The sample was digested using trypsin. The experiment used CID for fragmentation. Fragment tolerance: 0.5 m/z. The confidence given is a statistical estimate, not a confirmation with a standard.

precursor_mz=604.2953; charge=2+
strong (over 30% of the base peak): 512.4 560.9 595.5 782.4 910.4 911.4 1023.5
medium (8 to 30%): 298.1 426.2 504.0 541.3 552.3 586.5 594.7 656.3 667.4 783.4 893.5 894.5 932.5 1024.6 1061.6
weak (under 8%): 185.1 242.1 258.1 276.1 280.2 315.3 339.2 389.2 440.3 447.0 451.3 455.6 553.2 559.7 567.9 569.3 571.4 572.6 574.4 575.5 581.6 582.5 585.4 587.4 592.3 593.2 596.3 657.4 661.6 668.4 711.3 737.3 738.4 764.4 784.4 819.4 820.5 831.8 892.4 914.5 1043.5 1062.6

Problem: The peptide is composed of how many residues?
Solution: Peptide length = 10 residues.

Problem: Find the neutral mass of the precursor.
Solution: Take the m/z, subtract 1.00728, multiply what remains by 2, and you get 1206.576 Da.

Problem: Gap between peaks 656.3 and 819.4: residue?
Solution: A residue mass of 163.1, that of tyrosine (Y), matches the observed gap of 163.1.

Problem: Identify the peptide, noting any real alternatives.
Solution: SPIQDDYIEK, probability 99%

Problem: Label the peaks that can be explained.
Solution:
mz,ion
276.1,y_2
389.2,y_3
552.3,y_4
667.4,y_5
782.4,y_6
910.4,y_7
1023.5,y_8
512.4,y_8 2+
560.9,y_9 2+
185.1,b_2
298.1,b_3
426.2,b_4
541.3,b_5
656.3,b_6
819.4,b_7
932.5,b_8
1061.6,b_9
258.1,y_2-H2O
764.4,y_6-H2O
892.4,y_7-H2O
893.5,y_7-NH3
280.2,b_3-H2O
914.5,b_8-H2O
1043.5,b_9-H2O
595.5,prec-H2O 2+
553.2,y_4 13C
657.4,b_6 13C
668.4,y_5 13C
783.4,y_6 13C
894.5,y_7-NH3 13C
911.4,y_7 13C
1024.6,y_8 13C
1062.6,b_9 13C

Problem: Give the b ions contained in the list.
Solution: b2, b3, b4, b5, b6, b7, b8 and b9.

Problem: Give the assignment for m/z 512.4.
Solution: Peak m/z 512.4 -> y_8 2+: the last 8 residues (IQDDYIEK), charge 2+.

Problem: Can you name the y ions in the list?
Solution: y2, y3, y4, y5, y6, y7, y8 and y9.